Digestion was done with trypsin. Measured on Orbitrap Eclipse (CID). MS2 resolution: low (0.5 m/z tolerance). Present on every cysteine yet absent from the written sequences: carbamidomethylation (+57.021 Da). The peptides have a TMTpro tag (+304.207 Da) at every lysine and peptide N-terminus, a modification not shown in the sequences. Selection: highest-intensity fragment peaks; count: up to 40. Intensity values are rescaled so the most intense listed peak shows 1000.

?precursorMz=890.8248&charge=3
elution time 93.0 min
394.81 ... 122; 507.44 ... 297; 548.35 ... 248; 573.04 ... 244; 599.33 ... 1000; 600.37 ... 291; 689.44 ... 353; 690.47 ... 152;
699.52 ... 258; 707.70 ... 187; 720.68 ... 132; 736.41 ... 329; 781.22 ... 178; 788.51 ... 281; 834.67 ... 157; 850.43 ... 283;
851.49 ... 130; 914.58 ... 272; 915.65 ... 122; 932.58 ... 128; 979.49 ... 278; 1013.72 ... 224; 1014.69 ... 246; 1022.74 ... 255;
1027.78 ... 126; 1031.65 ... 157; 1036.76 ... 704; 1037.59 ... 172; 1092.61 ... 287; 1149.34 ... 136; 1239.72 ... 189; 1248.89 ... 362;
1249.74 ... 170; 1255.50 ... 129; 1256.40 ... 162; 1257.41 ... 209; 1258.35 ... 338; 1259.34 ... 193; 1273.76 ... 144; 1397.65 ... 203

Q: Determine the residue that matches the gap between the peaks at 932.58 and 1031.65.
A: Between the peaks lies a gap of 99.07, matching valine (V), for which the residue mass is 99.07.

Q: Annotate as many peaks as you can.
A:
599.33  y5
736.41  y6
850.43  y7
979.49  y8
1092.61  y9
1239.72  y10
1397.65  y12
699.52  y12^2
689.44  b4
788.51  b5
394.81  b5^2
932.58  b7
1031.65  b8
573.04  b9^2
1273.76  b10
1036.76  b17^2
1149.34  b19^2
1248.89  b21^2
914.58  b7-H2O
1013.72  b8-H2O
1027.78  b17-H2O^2
548.35  a3
600.37  y5 M+1
690.47  b4 M+1
851.49  y7 M+1
915.65  b7-H2O M+1

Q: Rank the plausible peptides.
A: GLTIVGSVLEGTFLENHPQAQR (99%)

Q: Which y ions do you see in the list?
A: y5, y6, y7, y8, y9, y10 and y12.